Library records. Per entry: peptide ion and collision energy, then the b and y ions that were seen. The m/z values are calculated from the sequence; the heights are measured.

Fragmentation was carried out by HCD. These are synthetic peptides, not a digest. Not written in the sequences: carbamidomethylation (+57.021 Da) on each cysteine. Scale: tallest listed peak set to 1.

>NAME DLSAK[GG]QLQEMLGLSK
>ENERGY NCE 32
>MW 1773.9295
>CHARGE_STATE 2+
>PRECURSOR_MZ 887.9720
# Peak m/z	abundance	ion
147.113	0.23	y1
229.118	0.37	b2
234.145	0.72	y2
316.150	0.19	b3
347.229	0.17	y3
387.187	0.11	b4
404.250	0.78	y4
517.334	0.44	y5
629.325	0.28	b5
648.375	0.45	y6
694.882	0.37	y11++
730.401	0.17	y12++
757.384	0.32	b6
773.917	0.25	y13++
777.417	0.52	y7
870.468	0.17	b7
905.476	0.74	y8
1018.560	1.00	y9
1127.569	0.08	b9
1146.619	0.98	y10
1388.757	0.34	y11
1459.794	0.09	y12
1546.826	0.10	y13

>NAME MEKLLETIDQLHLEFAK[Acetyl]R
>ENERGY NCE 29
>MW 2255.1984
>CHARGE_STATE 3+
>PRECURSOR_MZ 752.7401
# Peak m/z	abundance	ion
175.119	0.09	y1
261.090	0.09	b2
389.185	0.10	b3
471.761	0.17	y7++
502.269	0.47	b4
563.330	0.09	y4
615.353	0.09	b5
649.846	0.17	y10++
692.373	0.32	y5
706.388	0.07	y11++
744.396	0.10	b6
756.912	0.35	y12++
805.457	0.39	y6
821.433	0.53	y13++
877.975	1.00	y14++
934.517	0.49	y15++
942.516	0.39	y7
998.565	0.19	y16++

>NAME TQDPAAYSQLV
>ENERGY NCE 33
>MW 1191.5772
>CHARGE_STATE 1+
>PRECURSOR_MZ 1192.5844
# Peak m/z	abundance	ion
118.086	0.05	y1
230.114	0.35	b2
345.140	0.86	b3
513.230	0.30	b5
584.267	1.00	b6
747.331	0.81	b7
834.363	0.26	b8
848.451	0.16	y8
962.421	0.14	b9
1075.505	0.10	b10

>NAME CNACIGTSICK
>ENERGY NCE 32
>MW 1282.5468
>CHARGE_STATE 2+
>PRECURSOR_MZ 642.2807
# Peak m/z	abundance	ion
147.113	0.11	y1
275.081	0.64	b2
307.143	0.66	y2
346.118	0.76	b3
420.228	0.12	y3
506.149	0.17	b4
507.260	0.20	y4
608.307	0.13	y5
665.329	1.00	y6
778.413	0.48	y7
938.443	0.42	y8
1009.481	0.50	y9
1123.523	0.09	y10

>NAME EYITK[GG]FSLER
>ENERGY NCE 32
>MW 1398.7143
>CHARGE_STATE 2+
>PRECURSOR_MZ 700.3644
# Peak m/z	abundance	ion
175.119	0.12	y1
293.113	0.40	b2
304.162	0.08	y2
326.177	0.01	y5++
406.197	0.05	b3
417.246	0.08	y3
447.246	0.08	y6++
497.769	0.21	y7++
504.278	0.34	y4
507.245	0.02	b4
554.311	0.08	y8++
635.843	0.01	y9++
651.346	0.81	y5
749.383	0.01	b5
893.484	0.42	y6
994.532	1.00	y7
1107.616	0.36	y8

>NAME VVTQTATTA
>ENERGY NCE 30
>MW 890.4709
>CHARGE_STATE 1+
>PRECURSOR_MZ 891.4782
# Peak m/z	abundance	ion
199.144	1.00	b2
292.150	0.24	y3
300.192	0.50	b3
428.250	0.32	b4
464.235	0.32	y5
529.298	0.74	b5
592.294	0.23	y6
600.335	0.45	b6